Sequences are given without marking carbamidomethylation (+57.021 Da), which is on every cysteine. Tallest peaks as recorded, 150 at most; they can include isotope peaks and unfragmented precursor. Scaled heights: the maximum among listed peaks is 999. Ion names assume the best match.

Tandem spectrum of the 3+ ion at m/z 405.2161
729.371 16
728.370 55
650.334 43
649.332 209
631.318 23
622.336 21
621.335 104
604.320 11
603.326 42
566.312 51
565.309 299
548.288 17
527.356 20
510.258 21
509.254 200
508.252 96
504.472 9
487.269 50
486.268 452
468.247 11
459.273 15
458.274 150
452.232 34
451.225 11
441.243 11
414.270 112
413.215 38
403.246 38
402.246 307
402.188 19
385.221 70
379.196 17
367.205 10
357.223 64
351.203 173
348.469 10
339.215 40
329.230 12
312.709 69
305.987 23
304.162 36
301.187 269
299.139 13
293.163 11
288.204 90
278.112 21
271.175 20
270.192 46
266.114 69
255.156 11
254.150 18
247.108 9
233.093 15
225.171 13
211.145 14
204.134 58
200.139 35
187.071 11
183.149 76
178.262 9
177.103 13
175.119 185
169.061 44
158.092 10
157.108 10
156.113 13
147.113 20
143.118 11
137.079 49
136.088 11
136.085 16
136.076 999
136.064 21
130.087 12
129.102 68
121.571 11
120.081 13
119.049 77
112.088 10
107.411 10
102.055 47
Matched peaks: 175.12 y1 +R, 288.20 y2 +L, 402.25 y3 +N, 565.31 y4 +Y, 728.37 y5 +Y, 270.19 b2 +RI, 357.22 b3 +S, 486.27 b4 +E, 649.33 b5 +Y, 157.11 y1-H2O, 158.09 y1-NH3, 271.18 y2-NH3, 385.22 y3-NH3, 548.29 y4-NH3, 339.22 b3-H2O, 631.32 b5-H2O, 329.23 a3, 458.27 a4, 621.34 a5, 278.11 YN internal, 102.06 immonium E, 112.09 immonium R-NH3, 136.08 immonium Y, 137.08 immonium Y iso1, 403.25 y3 iso1, 459.27 a4 iso1, 487.27 b4 iso1, 566.31 y4 iso1, 622.34 a5 iso1, 650.33 b5 iso1, 729.37 y5 iso1
Match: RISEYYNLR, probability 0.99
Elemental formula: C54H84N16O16 | Calculated monoisotopic mass: 1212.6251 Da | Mass error: +1.1 ppm | Bond coverage: 7 of 8 | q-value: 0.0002 | Precursor neutral mass: 1212.626 Da | Stretches of unproven order: R1-I2

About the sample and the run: Sample: Clostridioides difficile 630. The sample: strain: 630; material: spores; extract: total spore proteins, urea 8 M. Proteins were cut into peptides with trypsin. Spectra from Q Exactive HF, fragmentation method HCD.